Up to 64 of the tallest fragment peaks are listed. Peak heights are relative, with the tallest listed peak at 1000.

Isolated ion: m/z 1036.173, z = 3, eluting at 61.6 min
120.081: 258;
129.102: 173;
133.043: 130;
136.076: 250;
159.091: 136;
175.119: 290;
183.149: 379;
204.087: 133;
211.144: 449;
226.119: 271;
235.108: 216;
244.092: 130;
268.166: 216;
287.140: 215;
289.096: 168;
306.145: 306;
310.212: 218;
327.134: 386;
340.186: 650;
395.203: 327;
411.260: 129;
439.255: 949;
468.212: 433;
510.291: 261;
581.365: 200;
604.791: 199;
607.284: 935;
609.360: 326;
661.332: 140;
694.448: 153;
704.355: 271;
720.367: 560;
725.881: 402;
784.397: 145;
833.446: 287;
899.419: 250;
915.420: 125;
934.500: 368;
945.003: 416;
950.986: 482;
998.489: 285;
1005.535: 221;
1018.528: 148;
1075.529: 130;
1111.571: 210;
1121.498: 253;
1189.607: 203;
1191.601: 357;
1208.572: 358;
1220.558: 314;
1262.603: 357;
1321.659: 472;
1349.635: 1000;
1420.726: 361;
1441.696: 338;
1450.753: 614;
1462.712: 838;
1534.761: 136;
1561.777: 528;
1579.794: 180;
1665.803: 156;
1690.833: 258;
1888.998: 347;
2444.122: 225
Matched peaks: 175.12 [y1]; 395.20 [y3]; 607.28 [y5]; 720.37 [y6]; 833.45 [y7]; 934.50 [y8]; 1005.54 [y9]; 1191.60 [y11]; 1441.70 [y13]; 1208.57 [b11]; 604.79 [b11^2+]; 1321.66 [b12]; 661.33 [b12^2+]; 1420.73 [b13]; 1534.76 [b14]; 1665.80 [b15]; 1075.53 [b10-H2O]; 439.26 [internal LLPD]; 133.04 [imm. C(cam)]; 136.08 [imm. Y]
First choice: ALIAALEHNC[+57.0215]DLVNMSYGEATLLPDYGR - high
Explained intensity: 34%; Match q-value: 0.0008; Measured neutral mass: 3105.497 Da; Residues whose order the peaks leave open: A1-D11, S16-Y17, G18-E19, P24-D25, Y26-G27

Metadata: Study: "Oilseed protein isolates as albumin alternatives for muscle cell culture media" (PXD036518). Sample conditions: organism: Brassica napus; material: rapeseed protein isolate; extract: alkaline extraction, acid precipitation, soluble at pH 7.2, ultrafiltration 3 kDa. Digest: trypsin. The instrument was Orbitrap Exploris 480, and the fragmentation method was HCD.